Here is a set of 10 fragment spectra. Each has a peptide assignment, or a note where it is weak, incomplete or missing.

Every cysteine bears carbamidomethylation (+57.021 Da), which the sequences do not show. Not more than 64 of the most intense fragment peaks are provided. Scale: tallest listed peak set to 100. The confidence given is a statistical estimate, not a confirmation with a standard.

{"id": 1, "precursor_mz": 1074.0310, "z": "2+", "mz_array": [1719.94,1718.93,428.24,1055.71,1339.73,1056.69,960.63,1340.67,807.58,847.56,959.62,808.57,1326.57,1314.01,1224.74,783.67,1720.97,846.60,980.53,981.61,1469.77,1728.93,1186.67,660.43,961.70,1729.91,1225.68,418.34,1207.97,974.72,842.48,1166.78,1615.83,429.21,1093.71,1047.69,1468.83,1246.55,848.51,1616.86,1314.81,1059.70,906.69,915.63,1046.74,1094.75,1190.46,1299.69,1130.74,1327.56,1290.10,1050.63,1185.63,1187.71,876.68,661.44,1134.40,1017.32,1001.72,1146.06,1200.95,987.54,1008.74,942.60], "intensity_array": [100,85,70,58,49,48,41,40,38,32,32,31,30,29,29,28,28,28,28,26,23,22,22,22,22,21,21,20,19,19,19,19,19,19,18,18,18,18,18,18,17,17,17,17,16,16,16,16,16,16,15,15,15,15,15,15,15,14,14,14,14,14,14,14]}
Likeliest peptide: VRGDPYYELMDEFLTAVK picked at isotope +1
Confidence: almost certain
Assignments: 418.34 is y4 | 428.24 is b4 | 429.21 is b4 13C | 660.43 is a6 | 807.58 is y7 | 915.63 is b15^2 | 980.53 is b8 | 1093.71 is b9 | 1166.78 is y10 | 1224.74 is b10 | 1225.68 is b10 13C | 1339.73 is b11 | 1340.67 is b11 13C | 1468.83 is b12 | 1615.83 is b13 | 1616.86 is b13 13C | 1718.93 is y14 | 1719.94 is y14 13C | 1728.93 is b14 | 1729.91 is b14 13C

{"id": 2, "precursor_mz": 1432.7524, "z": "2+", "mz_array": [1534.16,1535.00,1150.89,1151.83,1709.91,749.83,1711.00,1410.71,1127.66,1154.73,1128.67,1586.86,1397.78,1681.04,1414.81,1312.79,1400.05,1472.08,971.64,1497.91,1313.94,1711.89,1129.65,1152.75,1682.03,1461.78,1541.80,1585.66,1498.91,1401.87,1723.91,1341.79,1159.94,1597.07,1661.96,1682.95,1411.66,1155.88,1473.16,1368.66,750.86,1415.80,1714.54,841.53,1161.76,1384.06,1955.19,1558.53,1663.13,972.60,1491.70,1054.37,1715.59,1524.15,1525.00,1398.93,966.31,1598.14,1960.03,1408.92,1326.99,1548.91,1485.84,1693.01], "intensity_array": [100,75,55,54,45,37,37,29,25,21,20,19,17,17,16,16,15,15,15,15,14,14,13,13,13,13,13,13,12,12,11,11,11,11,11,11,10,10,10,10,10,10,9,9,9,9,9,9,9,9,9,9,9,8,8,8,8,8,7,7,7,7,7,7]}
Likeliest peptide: VIGGVVITMQRPAGSGPNYGPFVEYVR picked at isotope +1
Confidence: highly likely
Assignments: 966.31 is y8 | 1154.73 is b11 | 1155.88 is b11 13C | 1397.78 is y12 | 1398.93 is y12 13C | 1541.80 is y14 | 1693.01 is y16-NH3 | 1709.91 is y16 | 1711.00 is y16 13C | 1955.19 is b20

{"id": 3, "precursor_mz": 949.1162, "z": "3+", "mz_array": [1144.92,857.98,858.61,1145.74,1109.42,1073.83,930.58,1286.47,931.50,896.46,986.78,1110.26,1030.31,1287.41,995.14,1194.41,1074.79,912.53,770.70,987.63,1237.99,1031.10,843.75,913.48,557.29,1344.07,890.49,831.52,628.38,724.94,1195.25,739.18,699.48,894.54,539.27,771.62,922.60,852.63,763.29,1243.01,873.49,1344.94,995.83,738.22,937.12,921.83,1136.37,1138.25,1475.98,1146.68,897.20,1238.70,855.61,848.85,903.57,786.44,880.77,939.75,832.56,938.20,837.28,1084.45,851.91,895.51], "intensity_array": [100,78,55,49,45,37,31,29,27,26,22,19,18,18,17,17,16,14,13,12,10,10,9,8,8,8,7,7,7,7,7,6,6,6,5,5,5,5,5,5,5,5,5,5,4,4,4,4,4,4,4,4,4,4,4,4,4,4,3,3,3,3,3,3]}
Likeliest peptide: SADPSVAASSGSMLVQAMSHVPSAGWGEK picked at isotope +1
Confidence: highly likely
Other candidates: SADPSVAASSGSMLVQ[+0.9840]AMSHVPSAGWGEK - less likely
Assignments for the first candidate: 539.27 is b6-H2O | 557.29 is b6 | 628.38 is b7 | 699.48 is b8 | 786.44 is b9 | 831.52 is y8 | 832.56 is y8 13C | 857.98 is y26^3 | 873.49 is b10 | 896.46 is y27^3 | 912.53 is b11-H2O or y9-H2O | 930.58 is y9 | 986.78 is y19^2 | 1030.31 is y20^2 | 1073.83 is y21^2 | 1109.42 is y22^2 | 1144.92 is y23^2 | 1194.41 is y24^2 | 1237.99 is y25^2 | 1286.47 is y26^2 | 1344.07 is y27^2

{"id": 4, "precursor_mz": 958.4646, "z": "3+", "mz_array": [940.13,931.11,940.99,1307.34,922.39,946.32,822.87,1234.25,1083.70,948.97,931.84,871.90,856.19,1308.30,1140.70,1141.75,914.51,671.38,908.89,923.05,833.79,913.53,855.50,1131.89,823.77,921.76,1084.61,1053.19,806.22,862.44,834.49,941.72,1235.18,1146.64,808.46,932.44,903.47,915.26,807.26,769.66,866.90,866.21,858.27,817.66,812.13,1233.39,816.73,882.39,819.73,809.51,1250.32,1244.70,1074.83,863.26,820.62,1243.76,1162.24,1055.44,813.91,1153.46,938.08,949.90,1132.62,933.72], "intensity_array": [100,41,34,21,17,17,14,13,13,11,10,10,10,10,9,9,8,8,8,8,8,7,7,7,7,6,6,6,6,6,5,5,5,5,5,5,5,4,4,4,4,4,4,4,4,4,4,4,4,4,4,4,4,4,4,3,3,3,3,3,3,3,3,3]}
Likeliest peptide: RPAFTAGAMHPGM[+15.9949]PPSTGQTGVNWFQL picked at isotope +1
Confidence: about even
Other candidates: RPAFTAGAM[+15.9949]HPGMPPSTGQTGVNWFQL picked at isotope +1 - less likely
Assignments for the first candidate: 671.38 is b13^2 | 822.87 is b24^3 | 871.90 is b25^3 | 903.47 is b9 | 914.51 is b26^3 | 1083.70 is b22^2 | 1140.70 is b23^2 | 1307.34 is b25^2

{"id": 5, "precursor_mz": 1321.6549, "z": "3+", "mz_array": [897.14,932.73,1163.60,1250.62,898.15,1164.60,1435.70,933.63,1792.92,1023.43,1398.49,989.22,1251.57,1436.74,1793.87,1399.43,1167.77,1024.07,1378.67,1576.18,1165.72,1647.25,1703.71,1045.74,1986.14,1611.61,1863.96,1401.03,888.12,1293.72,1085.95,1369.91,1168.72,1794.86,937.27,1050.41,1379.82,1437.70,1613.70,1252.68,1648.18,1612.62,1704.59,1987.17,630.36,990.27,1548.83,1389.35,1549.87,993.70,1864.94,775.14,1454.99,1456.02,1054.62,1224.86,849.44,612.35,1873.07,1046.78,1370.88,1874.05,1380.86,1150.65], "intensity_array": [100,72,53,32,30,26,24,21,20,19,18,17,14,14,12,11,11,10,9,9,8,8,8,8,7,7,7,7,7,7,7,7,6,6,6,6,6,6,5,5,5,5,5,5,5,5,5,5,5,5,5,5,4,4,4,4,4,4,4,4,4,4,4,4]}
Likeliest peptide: SGSLLVLAANQIGGQDYN[+0.9840]ALLAPFLGGASPGCGWESQSR
Confidence: more likely than not
Other candidates: SGSLLVLAANQIGGQ[+0.9840]DYNALLAPFLGGASPGCGWESQSR - less likely
Assignments for the first candidate: 775.14 is y15^2 | 849.44 is y7 | 897.14 is y17^2 | 932.73 is y18^2 | 989.22 is y19^2 | 1045.74 is y20^2 | 1054.62 is b11 | 1150.65 is b12-NH3 | 1163.60 is y10 | 1164.60 is y10 13C | 1167.77 is b12 | 1168.72 is b12 13C | 1224.86 is b13 | 1250.62 is y11 | 1251.57 is y11 13C | 1378.67 is y13 | 1379.82 is y13 13C | 1398.49 is y27^2 | 1401.03 is b29^2 | 1435.70 is y14 | 1436.74 is y14 13C | 1576.18 is y30^2 | 1647.25 is y32^2 | 1703.71 is y33^2 | 1792.92 is y17 | 1793.87 is y17 13C | 1863.96 is y18 | 1864.94 is y18 13C | 1874.05 is b19

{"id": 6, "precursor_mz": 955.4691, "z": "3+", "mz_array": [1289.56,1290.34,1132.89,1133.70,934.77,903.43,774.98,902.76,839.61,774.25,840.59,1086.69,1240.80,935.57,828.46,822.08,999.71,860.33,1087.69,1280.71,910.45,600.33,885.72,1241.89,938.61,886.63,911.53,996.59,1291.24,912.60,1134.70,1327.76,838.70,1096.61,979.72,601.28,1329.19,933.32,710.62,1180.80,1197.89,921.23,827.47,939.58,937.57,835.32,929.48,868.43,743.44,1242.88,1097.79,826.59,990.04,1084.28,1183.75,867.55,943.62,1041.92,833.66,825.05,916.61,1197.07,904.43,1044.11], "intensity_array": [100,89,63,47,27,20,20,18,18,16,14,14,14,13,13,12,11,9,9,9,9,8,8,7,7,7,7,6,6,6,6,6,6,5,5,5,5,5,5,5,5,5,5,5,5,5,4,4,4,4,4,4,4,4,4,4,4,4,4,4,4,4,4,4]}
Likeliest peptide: unidentified

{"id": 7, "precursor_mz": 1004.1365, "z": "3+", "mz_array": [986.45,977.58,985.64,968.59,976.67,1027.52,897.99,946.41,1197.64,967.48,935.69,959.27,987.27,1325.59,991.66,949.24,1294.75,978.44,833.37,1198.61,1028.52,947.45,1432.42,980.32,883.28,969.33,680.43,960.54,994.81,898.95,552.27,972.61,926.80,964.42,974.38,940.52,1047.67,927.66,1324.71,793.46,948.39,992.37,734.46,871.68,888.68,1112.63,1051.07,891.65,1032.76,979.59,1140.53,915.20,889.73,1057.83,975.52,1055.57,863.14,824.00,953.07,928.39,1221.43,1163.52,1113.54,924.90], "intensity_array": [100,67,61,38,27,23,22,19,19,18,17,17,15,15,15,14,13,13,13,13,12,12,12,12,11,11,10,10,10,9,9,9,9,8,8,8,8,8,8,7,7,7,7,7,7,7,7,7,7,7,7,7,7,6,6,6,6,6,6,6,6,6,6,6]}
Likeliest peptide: VVGCSCAVITDYGEETAGLSM[+15.9949]LQEYLK picked at isotope +1
Confidence: almost certain
Assignments: 552.27 is y4 | 680.43 is y5 | 793.46 is y6 | 833.37 is b8 | 897.99 is b17-H2O^2 | 924.90 is y16^2 | 928.39 is b9-H2O | 935.69 is b18^2 | 940.52 is y7 | 946.41 is b9 | 947.45 is b9 13C | 1027.52 is y8 | 1028.52 is y8 13C | 1032.76 is y18^2 | 1140.53 is y9 | 1197.64 is y10 | 1198.61 is y10 13C | 1325.59 is b12 | 1432.42 is b26^2

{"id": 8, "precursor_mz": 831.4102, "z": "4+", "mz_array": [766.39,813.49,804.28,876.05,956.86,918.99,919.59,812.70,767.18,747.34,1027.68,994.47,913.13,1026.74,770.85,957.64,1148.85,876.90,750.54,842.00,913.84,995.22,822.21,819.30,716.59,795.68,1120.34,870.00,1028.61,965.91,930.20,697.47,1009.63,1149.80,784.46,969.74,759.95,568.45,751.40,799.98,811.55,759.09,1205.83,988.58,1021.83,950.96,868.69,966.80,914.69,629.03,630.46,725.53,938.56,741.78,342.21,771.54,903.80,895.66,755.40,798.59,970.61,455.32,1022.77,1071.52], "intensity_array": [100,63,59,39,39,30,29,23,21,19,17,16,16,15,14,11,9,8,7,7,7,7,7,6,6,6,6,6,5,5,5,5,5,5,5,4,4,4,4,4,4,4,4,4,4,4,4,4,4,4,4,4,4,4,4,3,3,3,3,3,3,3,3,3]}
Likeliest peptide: LEVLLESELGPVLAAAGHADSAGEHEELQAEH picked at isotope +1
Confidence: more likely than not
Other candidates: LEVLLESELGPVLAAAGHADSAGEHEELQ[+0.9840]AEH - less likely
Assignments for the first candidate: 342.21 is b3 | 455.32 is b4 | 568.45 is b5 | 697.47 is b6 | 747.34 is y22^3 | 766.39 is y23^3 | 784.46 is b7 | 876.05 is y26^3 | 895.66 is b8-H2O | 913.13 is y27-H2O^3 | 918.99 is y27^3 | 930.20 is y18^2 | 956.86 is y28^3 | 994.47 is y29^3 | 1026.74 is b9 | 1120.34 is y22^2 | 1148.85 is y23^2

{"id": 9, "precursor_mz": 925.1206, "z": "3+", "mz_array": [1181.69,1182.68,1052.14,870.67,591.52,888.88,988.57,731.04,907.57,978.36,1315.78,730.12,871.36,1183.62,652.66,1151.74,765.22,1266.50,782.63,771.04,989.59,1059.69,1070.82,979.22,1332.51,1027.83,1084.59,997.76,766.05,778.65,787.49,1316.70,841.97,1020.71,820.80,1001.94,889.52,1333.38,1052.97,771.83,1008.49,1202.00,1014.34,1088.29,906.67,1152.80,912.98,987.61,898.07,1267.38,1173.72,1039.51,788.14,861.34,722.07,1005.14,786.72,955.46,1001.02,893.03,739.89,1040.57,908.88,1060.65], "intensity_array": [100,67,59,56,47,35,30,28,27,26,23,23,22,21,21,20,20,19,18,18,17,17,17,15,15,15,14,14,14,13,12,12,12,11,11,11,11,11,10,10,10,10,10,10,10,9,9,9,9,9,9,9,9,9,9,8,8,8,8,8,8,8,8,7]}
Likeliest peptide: QLADVKYEEWESIPEMGDYTLKK picked at isotope +1
Confidence: highly likely
Assignments: 591.52 is y10^2 | 739.89 is b12^2 | 955.46 is y8 | 1052.14 is b18-H2O^2 | 1059.69 is y17^2 | 1084.59 is y9 | 1181.69 is y10 | 1182.68 is y10 13C

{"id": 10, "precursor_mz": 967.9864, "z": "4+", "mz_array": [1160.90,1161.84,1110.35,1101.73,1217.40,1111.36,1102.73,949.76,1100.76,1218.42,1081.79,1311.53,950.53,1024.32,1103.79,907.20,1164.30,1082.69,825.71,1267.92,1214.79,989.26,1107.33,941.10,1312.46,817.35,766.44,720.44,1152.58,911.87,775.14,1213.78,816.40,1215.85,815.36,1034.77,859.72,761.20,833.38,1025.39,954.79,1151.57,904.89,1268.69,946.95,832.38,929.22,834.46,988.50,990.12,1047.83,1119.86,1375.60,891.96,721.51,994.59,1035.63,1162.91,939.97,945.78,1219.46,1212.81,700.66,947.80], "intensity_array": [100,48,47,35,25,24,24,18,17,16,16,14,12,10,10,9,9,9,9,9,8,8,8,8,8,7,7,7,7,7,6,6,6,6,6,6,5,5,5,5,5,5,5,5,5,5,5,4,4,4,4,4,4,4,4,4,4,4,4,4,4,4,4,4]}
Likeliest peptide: SKYPLAAQLFQSTITGDAYSDFLTTLCYDHIVTK picked at isotope +1
Confidence: highly likely
Assignments: 825.71 is b15^2 | 907.20 is y15^2 | 1024.32 is y17^2 | 1081.79 is y18^2 | 1110.35 is y19^2 | 1160.90 is y20^2 | 1164.30 is y31^3 | 1217.40 is y21^2 | 1267.92 is y22^2 | 1311.53 is y23^2

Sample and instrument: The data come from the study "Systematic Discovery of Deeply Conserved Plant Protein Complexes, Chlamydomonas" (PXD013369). The sample analysed here came from Chlamydomonas reinhardtii. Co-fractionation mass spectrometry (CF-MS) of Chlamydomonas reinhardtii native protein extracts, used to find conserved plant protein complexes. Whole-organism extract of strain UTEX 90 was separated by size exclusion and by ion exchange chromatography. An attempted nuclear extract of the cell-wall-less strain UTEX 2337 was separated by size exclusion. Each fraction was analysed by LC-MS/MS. Enzyme: trypsin. Low-resolution MS/MS; allow 0.5 m/z on fragment masses.